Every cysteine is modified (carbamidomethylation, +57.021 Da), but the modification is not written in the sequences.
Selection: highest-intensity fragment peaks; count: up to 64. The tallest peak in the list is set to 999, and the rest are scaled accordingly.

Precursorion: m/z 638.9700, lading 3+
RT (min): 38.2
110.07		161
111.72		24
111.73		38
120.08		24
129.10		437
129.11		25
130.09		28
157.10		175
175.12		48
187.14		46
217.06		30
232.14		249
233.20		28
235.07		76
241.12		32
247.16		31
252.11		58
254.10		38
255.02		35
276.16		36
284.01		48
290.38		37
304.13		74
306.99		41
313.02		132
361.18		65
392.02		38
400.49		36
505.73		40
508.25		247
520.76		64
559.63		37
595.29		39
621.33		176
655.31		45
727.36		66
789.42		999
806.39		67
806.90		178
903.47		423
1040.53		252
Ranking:
  GVM[Oxidation]SAEGNLHNPALFEGR	0.90
Modified residues: oxidation on M3
Formula: C81H127N25O27S
Precursor mass error: -9.0 ppm
Explained intensity: 78%
Backbone bonds with an ion: 11 of 17
Organism: Homo sapiens
Order not fixed by the main ion series: G1-V2, S4-A5, E6-L9, P12-A13
Peak assignments:
110.07		161 = imm. H
111.72		24 = none
111.73		38 = none
120.08		24 = imm. F
129.10		437 = a2
129.11		25 = none
130.09		28 = none
157.10		175 = b2
175.12		48 = y1
187.14		46 = none
217.06		30 = internal M[Oxidation]S-18
232.14		249 = y2
233.20		28 = none
235.07		76 = internal M[Oxidation]S
241.12		32 = none
247.16		31 = none
252.11		58 = internal HN
254.10		38 = none
255.02		35 = none
276.16		36 = none
284.01		48 = none
290.38		37 = none
304.13		74 = b3
306.99		41 = none
313.02		132 = none
361.18		65 = y3
392.02		38 = none
400.49		36 = none
505.73		40 = none
508.25		247 = y4
520.76		64 = y9^2
559.63		37 = none
595.29		39 = none
621.33		176 = y5
655.31		45 = none
727.36		66 = y13^2
789.42		999 = y7
806.39		67 = y15^2
806.90		178 = none
903.47		423 = y8
1040.53		252 = y9

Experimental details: The biological material was derived from Homo sapiens. Precursors were fragmented using HCD.